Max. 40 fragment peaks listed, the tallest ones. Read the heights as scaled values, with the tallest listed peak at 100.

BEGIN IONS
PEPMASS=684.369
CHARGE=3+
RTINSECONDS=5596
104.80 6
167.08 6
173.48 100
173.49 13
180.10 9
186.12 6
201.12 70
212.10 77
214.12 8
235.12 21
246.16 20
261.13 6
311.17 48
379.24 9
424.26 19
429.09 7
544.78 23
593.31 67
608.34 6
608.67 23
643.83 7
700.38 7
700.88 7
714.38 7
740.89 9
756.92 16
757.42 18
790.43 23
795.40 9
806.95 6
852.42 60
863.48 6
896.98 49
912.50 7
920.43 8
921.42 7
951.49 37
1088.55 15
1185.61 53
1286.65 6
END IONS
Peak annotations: 246.16: y2, 795.40: y7, 852.42: y8, 951.49: y9, 1088.55: y10, 544.78: y10^2, 1185.61: y11, 593.31: y11^2, 1286.65: y12, 643.83: y12^2, 700.38: y13^2, 756.92: y14^2, 863.48: y16^2, 201.12: a2, 186.12: int(NV-CO), 212.10: int(PN), 214.12: int(NV), 235.12: int(PH), 311.17: int(PNV), 424.26: int(LPNV), 700.88: y13^2 13C, 757.42: y14^2 13C
Interpretation: DLPNVILTPHVGSYAVEAR [99%]
Modifications: none | Calculated monoisotopic mass: 2050.0847 Da | Intensity explained: 67% | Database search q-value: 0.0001 | Protein match: D-isomer specific 2-hydroxyacid dehydrogenase family protein (DVU_0339, Q72F75) | Residues: 266-284 | Protein's organism: Nitratidesulfovibrio vulgaris | Neutral mass: 2050.085 Da

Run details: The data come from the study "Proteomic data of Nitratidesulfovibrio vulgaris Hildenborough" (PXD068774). The specimen is from Nitratidesulfovibrio vulgaris str. Hildenborough. The protein sample was treated with trypsin for digestion. The peptide ions were fragmented by HCD; the mass spectrometer was Orbitrap Fusion.